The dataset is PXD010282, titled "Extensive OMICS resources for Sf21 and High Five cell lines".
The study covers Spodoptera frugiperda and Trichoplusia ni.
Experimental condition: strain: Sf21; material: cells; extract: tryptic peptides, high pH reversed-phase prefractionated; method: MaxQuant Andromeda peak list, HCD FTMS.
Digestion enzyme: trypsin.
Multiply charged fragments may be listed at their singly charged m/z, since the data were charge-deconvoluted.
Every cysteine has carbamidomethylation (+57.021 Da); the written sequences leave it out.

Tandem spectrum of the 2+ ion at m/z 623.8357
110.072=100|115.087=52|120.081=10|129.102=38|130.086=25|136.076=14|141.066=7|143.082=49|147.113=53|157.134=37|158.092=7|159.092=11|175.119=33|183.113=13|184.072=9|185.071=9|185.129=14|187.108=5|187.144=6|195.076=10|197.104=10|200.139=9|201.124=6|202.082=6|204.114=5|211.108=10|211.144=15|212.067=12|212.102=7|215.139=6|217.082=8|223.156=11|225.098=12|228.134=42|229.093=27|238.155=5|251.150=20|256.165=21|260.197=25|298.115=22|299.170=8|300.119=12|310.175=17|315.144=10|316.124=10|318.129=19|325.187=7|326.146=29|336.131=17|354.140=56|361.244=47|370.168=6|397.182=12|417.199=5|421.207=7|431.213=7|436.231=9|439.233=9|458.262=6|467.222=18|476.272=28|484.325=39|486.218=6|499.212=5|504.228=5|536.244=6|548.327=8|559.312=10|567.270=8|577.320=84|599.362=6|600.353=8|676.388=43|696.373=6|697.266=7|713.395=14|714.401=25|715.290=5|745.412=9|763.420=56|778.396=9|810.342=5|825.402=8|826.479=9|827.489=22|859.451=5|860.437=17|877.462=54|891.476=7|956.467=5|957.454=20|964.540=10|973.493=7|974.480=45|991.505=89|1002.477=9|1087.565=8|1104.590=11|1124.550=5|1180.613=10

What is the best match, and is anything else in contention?
AAINNSVTDTLK
Confidence: confident, 99%
Other possibilities: none close

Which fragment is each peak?
115.087,a(2)
129.102,y(1)-H2O
130.086,y(1)-NH3
143.082,b(2)
147.113,y(1)
157.134,int AI-CO
183.113,int VT-H2O
184.072,int NS-H2O
185.129,int AI
187.108,int SV
187.144,int TL-CO
200.139,int IN-CO
201.124,int VT
202.082,int NS
215.139,int TL
217.082,int TD
228.134,int IN
229.093,int NN
238.155,b(3)-H2O
256.165,b(3)
260.197,y(2)
298.115,int NNS-H2O
299.170,int AIN
300.119,int TDT-H2O
316.124,int NNS
318.129,int TDT
361.244,y(3)
417.199,int VTDT
431.213,int TDTL
439.233,y(8) 2+
458.262,y(4)-H2O
467.222,b(5)-NH3
476.272,y(4)
559.312,y(5)-H2O
577.320,y(5)
676.388,y(6)
745.412,y(7)-H2O
763.420,y(7)
859.451,y(8)-H2O
860.437,y(8)-NH3
877.462,y(8)
973.493,y(9)-H2O
974.480,y(9)-NH3
991.505,y(9)
1087.565,y(10)-NH3
1104.590,y(10)

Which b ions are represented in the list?
b2 and b3.

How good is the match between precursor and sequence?
Against the calculated m/z of 623.8355, the error is +0.3 ppm.